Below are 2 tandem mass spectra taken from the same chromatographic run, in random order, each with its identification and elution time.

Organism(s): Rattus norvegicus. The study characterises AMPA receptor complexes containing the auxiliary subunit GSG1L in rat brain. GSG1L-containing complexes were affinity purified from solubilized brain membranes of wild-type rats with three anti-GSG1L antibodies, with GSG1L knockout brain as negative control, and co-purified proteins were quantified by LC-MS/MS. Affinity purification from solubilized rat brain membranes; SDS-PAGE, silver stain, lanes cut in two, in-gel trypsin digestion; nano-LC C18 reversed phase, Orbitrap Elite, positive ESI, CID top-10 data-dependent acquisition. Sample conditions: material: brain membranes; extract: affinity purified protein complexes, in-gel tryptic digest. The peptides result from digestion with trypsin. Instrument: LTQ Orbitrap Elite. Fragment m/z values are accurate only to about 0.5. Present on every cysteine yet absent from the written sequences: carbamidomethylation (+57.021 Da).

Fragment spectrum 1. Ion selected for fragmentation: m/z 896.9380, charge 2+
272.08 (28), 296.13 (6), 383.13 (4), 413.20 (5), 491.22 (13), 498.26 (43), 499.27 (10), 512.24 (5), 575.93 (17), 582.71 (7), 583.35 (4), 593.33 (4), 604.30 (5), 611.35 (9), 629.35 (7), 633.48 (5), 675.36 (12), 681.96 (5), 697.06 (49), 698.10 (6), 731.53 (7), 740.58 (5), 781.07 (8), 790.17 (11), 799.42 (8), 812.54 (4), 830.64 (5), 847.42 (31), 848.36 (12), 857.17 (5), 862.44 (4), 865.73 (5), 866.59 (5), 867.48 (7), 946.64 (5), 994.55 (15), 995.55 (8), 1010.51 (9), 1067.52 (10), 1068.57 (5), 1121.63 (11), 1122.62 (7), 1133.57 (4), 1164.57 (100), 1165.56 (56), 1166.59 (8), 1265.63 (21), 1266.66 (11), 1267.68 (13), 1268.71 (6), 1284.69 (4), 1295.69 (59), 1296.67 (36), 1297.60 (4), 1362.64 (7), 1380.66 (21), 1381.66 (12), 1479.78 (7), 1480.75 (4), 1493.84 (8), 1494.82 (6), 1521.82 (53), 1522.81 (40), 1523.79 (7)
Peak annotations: 491.22 [y4]; 604.30 [y5 +I]; 675.36 [y6 +A]; 847.42 [y8 +GD]; 1010.51 [y9 +Y]; 1067.52 [y10 +G]; 1164.57 [y11 +P]; 582.71 [y11 2+]; 1265.63 [y12 +T]; 633.48 [y12 2+]; 1380.66 [y13 +D]; 1479.78 [y14 +V]; 740.58 [y14 2+]; 790.17 [y15 2+ +V]; 413.20 [b4]; 629.35 [b6 +DT]; 946.64 [b9 +PGY]; 272.08 [y2-H2O]; 1362.64 [y13-H2O]; 296.13 [b3-H2O]; 611.35 [b6-H2O]; 1284.69 [b13-H2O]; 848.36 [y8 iso1]; 1068.57 [y10 iso1]; 1165.56 [y11 iso1]; 1266.66 [y12 iso1]; 1381.66 [y13 iso1]; 1480.75 [y14 iso1]
Ranked matches:
  LTVVDTPGYGDAINSRD (99%)
RT (min): 46.9

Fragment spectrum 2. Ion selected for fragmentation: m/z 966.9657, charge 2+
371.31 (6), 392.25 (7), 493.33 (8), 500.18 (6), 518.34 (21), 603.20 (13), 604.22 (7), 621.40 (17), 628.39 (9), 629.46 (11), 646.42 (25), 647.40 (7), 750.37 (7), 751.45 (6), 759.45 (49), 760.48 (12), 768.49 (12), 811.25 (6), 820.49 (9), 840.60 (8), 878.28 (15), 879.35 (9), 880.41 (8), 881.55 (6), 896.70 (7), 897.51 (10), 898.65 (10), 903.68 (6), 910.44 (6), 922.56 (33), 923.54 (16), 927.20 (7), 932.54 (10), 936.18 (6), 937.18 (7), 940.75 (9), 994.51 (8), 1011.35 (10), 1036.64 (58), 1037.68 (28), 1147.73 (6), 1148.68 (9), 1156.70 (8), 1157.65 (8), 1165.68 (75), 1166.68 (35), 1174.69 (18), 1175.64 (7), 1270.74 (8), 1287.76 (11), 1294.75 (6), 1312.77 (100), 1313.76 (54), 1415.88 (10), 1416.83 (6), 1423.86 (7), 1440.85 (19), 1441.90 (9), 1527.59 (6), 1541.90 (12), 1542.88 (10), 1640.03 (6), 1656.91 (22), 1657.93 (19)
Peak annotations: 518.34 [y4]; 646.42 [y5 +Q]; 759.45 [y6 +L]; 922.56 [y7 +Y]; 1036.64 [y8 +N]; 1165.68 [y9 +E]; 1312.77 [y10 +F]; 1440.85 [y11 +Q]; 1541.90 [y12 +T]; 1656.91 [y13 +D]; 392.25 [b3 +YID]; 493.33 [b4 +T]; 621.40 [b5 +Q]; 768.49 [b6 +F]; 897.51 [b7 +E]; 1174.69 [b9 +NY]; 1287.76 [b10 +L]; 1415.88 [b11 +Q]; 371.31 [y3-H2O]; 628.39 [y5-H2O]; 629.46 [y5-NH3]; 1147.73 [y9-H2O]; 1148.68 [y9-NH3]; 1294.75 [y10-H2O]; 1423.86 [y11-NH3]; 750.37 [b6-H2O]; 994.51 [b8-NH3]; 1156.70 [b9-H2O]; 1157.65 [b9-NH3]; 1270.74 [b10-NH3]; 647.40 [y5 iso1]; 760.48 [y6 iso1]; 923.54 [y7 iso1]; 1037.68 [y8 iso1]; 1166.68 [y9 iso1]; 1175.64 [b9 iso1]; 1313.76 [y10 iso1]; 1416.83 [b11 iso1]; 1441.90 [y11 iso1]; 1542.88 [y12 iso1]; 1657.93 [y13 iso1]
Ranked matches:
  YIDTQFENYLQEELK (99%)
RT (min): 70.3